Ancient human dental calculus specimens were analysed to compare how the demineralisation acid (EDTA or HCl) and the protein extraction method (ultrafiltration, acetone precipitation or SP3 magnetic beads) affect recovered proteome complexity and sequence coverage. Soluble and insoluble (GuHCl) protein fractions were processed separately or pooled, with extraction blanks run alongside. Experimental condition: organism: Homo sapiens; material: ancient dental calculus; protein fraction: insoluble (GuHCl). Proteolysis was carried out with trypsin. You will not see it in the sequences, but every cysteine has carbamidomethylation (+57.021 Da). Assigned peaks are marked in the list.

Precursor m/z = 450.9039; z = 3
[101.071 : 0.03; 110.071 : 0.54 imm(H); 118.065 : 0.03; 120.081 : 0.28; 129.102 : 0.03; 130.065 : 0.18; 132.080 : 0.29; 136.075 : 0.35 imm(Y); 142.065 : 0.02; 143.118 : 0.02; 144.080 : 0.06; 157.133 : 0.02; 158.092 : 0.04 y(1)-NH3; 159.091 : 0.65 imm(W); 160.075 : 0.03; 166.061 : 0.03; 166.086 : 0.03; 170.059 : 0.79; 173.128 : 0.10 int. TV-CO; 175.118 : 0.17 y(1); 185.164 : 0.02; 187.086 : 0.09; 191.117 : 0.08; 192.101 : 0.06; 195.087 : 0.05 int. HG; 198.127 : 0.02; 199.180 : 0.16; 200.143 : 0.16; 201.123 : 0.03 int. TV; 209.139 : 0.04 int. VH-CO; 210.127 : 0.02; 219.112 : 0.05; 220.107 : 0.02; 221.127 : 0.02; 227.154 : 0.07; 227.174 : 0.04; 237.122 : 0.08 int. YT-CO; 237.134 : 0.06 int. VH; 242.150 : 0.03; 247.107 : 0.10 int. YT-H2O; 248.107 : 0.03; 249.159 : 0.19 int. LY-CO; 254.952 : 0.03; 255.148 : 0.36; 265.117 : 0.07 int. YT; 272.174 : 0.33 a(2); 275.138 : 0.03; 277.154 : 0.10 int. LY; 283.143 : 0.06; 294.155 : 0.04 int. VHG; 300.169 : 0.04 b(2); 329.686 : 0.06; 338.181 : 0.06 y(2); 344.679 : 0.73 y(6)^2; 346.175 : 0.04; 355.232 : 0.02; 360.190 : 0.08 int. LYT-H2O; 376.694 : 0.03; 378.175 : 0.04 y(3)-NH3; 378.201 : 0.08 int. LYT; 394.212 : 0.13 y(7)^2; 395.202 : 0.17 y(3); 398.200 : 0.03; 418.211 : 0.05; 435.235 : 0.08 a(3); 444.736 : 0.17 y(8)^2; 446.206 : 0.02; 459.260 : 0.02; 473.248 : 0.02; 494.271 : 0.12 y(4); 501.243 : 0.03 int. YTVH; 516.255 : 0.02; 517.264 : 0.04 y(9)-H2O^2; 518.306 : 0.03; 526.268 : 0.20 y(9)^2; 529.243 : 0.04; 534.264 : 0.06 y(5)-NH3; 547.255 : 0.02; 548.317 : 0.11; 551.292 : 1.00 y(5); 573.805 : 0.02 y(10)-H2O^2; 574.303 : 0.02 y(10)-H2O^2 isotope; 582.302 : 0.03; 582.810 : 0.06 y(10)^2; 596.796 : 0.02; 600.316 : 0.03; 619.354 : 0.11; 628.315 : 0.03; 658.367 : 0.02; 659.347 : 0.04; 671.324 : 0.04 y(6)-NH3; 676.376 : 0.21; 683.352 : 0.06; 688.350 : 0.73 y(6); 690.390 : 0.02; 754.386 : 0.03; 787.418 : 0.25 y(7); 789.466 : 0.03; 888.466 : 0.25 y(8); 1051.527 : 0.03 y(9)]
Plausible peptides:
1. WLYTVHGVGYR (99%)
Modifications: none
Chemical formula: C65H91N17O15
Error: +1.3 ppm
Share of listed intensity explained: 63%
Measured neutral mass: 1349.690 Da
Order taken from the database: none